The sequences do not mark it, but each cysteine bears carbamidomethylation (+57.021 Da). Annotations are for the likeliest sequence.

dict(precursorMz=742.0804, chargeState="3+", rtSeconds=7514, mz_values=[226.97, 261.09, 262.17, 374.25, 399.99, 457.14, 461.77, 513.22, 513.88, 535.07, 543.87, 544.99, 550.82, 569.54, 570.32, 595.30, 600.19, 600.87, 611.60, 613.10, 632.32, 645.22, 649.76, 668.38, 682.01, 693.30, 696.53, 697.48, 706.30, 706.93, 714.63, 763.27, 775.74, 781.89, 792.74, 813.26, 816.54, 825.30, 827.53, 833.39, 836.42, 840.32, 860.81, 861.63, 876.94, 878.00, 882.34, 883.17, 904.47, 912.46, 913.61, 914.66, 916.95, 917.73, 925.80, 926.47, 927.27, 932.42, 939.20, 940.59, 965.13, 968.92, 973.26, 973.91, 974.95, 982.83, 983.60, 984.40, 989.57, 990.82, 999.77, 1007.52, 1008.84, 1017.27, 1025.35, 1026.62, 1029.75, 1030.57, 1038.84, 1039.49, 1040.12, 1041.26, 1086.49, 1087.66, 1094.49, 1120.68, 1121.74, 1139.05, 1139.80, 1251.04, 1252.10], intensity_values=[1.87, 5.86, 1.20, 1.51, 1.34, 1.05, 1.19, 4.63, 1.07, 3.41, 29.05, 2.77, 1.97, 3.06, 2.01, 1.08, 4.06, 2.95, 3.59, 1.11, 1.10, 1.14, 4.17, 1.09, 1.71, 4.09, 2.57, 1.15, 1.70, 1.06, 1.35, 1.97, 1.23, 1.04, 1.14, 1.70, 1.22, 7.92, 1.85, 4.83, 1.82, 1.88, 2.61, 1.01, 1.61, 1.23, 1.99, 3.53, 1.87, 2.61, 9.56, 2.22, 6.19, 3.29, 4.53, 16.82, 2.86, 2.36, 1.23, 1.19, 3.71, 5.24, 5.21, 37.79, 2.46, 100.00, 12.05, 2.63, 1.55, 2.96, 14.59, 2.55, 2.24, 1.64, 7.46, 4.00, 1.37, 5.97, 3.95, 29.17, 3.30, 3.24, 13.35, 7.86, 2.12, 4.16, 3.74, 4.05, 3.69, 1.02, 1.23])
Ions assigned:
mz,ion
261.09,y2
513.22,b10++
543.87,y10++
833.39,y7
912.46,b9
913.61,y17++
926.47,b18++
932.42,y8
973.91,b19-H2O++ or b19-NH3++
982.83,b19++
999.77,y19++
1007.52,b10-H2O
1039.49,b20++
1086.49,y10
1087.66,y10 13C
Top hit: IITAPLDGMILPGVTRDSILE (99%)
Modifications: none; Elemental formula: C99H170N24O31S; Calculated monoisotopic mass: 2223.2185 Da; Precursor mass error: +0.4 ppm; Intensity explained: 58%; Bond coverage: 10 of 20; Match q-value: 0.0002; Protein: Branched-chain-amino-acid aminotransferase, mitochondrial (eca39, O14370); Species: Schizosaccharomyces pombe; Measured neutral mass: 2223.219 Da; Order taken from the database: T3-A4, P5-M9, P12-G13, T15-S18

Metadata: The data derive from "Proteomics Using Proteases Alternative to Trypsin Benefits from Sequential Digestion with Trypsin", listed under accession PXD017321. The specimen is from Schizosaccharomyces pombe OY26. Sample details: strain: oy26; material: whole cell lysate; extract: in-gel digest with GluC. Peptides were produced with Glu-C as the protease. Fragmentation was carried out by CID, with LTQ Orbitrap Elite as the instrument. Fragment m/z values are accurate only to about 0.5.